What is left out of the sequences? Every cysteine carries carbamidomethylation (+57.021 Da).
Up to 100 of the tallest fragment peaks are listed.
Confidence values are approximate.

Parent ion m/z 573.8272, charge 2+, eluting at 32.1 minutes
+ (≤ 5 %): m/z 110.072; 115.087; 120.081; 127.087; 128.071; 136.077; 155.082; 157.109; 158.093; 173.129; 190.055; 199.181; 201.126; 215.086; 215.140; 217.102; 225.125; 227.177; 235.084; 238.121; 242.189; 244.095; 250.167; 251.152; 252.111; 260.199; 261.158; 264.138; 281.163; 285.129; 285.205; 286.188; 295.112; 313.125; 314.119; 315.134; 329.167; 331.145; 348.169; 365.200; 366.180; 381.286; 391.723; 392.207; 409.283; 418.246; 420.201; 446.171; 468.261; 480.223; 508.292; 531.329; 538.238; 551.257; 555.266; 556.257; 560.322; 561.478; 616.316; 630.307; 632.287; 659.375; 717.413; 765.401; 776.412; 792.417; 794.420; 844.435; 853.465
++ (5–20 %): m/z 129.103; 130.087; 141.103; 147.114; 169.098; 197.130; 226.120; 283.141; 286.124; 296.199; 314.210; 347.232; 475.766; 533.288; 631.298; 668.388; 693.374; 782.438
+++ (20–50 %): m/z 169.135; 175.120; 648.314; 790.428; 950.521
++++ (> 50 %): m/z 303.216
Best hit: PVPANHLDKR
Reliability: very high, 99%
Alternatives: none in contention
Formula: C50H83N17O14
Monoisotopic mass: 1145.6305 Da
Matched intensity: 61%
Cleavages seen: 8 of 9
Organism: Homo sapiens
Neutral mass: 1145.640 Da
Residues the ladder does not order: P1-V2
Marked peaks:
  175.120 y1
  303.216 y2
  418.246 y3
  531.329 y4
  668.388 y5
  782.438 y6
  391.723 y6²⁺
  853.465 y7
  950.521 y8
  475.766 y8²⁺
  197.130 b2
  616.316 b6
  844.435 b8
  157.109 y1-H2O
  158.093 y1-NH3
  285.205 y2-H2O
  286.188 y2-NH3
  765.401 y6-NH3
  169.135 a2
  141.103 int PA-CO
  169.098 int PA
  251.152 int HL
  252.111 int NH
  283.141 int PAN
  366.180 int HLD
  420.201 int PANH
  480.223 int NHLD
  533.288 int PANHL
  648.314 int PANHLD
  110.072 Imm-H

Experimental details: Sample species: Homo sapiens. These are HCD spectra.